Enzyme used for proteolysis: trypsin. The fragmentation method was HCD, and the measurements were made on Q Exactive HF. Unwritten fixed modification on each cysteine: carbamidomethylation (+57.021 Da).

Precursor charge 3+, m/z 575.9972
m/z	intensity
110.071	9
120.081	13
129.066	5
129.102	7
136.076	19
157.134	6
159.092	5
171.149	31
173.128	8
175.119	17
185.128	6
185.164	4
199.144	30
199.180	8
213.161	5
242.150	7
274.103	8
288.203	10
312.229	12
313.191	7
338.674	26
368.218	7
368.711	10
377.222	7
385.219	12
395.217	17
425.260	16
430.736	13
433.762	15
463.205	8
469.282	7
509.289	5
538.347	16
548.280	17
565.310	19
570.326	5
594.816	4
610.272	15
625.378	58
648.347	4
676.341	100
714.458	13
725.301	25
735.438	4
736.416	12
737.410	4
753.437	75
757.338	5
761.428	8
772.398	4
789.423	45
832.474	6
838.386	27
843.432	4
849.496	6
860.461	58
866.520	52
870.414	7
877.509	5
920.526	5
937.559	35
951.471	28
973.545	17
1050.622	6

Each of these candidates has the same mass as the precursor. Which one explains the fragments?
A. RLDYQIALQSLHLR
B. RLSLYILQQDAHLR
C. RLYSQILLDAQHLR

Best fit: A

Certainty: almost certain, 99%
Annotation:
H immonium 110.071
Y immonium 136.076
int(IA-CO) 157.134
y1+ 175.119
int(IA) 185.128
int(QI) 242.150
y2+ 288.203
y5++ 313.191
b5++ 338.674
y6-H2O++ 368.218
y6-NH3++ 368.711
y6++ 377.222
b3+ 385.219
b6++ 395.217
y3+ 425.260
b7++ 430.736
y7++ 433.762
y8++ 469.282
y4+ 538.347
b4+ 548.280
prec-NH3+++ 570.326
b10++ 594.816
y5+ 625.378
a5+ 648.347
b5+ 676.341
y6-NH3+ 736.416
y6+ 753.437
a6+ 761.428
b6-NH3+ 772.398
b6+ 789.423
b7-NH3+ 843.432
y7-NH3+ 849.496
b7+ 860.461
y7+ 866.520
y8-NH3+ 920.526
y8+ 937.559
b8+ 973.545